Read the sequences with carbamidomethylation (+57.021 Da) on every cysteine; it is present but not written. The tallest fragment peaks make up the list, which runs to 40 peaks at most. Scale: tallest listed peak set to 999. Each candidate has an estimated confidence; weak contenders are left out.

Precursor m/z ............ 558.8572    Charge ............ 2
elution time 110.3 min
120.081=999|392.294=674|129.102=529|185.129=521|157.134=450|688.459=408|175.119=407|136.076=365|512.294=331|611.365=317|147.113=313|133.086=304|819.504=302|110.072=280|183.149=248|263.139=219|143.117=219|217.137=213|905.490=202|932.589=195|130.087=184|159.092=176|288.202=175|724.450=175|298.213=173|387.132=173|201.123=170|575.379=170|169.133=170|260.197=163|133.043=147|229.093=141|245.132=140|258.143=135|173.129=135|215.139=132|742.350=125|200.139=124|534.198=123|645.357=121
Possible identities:
1) LALMITTILK, 0.99
Chemical formula: C52H97N11O13S
Precursor error: +0.9 ppm
Backbone bonds with an ion: 6 of 9
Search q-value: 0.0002
Order taken from the database: L1-A2, T6-I8
Peak annotations: 129.102 (y1-H2O), 130.087 (y1-NH3), 147.113 (y1), 157.134 (a2), 185.129 (b2), 260.197 (y2), 298.213 (b3), 575.379 (y5), 688.459 (y6), 819.504 (y7), 932.589 (y8)

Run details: Taxon: Tenebrio molitor. Recorded for this sample: material: ovary; time: 1 days post-eclosion. Protease: trypsin. Spectra were recorded on Q Exactive HF using HCD fragmentation.